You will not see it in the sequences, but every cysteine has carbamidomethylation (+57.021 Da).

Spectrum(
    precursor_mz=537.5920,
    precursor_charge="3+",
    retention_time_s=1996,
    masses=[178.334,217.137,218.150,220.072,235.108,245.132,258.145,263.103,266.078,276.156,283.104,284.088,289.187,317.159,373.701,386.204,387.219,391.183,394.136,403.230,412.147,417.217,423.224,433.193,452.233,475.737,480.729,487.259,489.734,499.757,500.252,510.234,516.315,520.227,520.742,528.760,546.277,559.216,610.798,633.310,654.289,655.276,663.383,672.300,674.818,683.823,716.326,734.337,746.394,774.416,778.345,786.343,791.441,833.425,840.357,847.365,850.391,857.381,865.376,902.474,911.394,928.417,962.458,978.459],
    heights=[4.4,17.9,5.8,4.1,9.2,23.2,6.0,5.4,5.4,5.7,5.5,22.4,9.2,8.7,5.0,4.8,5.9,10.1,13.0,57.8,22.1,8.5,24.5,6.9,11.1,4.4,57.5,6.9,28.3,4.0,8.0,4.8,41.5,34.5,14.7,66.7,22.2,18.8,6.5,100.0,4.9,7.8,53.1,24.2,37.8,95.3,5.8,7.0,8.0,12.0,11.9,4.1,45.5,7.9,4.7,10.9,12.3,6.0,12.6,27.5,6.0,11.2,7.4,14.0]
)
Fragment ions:
ion	m/z
y2 +EK	276.156
y3 +D	391.183
y4 +E	520.227
y5 +I	633.310
y5^2	317.159
y6 +L	746.394
y6^2	373.701
y7 +S	833.425
y7^2	417.217
y12^2	683.823
b2 +MI	245.132
b7	778.345
b8 +S	865.376
b9 +L	978.459
y2-H2O	258.145
y12-H2O^2	674.818
b8-H2O	847.365
a2	217.137
Shortlist:
1. MIPSYGESLIEDEK: 99%
Modified residues: none
Chemical formula: C70H111N15O26S
Backbone bonds with an ion: 7 of 13
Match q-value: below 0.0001
From protein: Probable malate:quinone oxidoreductase 2 (mqo2, P65424)
Position in protein: 465-478
Observed mass: 1609.754 Da
Order not fixed by the main ion series: M1-I2, P3-E7, E13-K14

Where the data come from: Taxonomy: Staphylococcus aureus. Enzymatic digestion was performed using trypsin. Which instrument and fragmentation? LTQ Orbitrap and CID.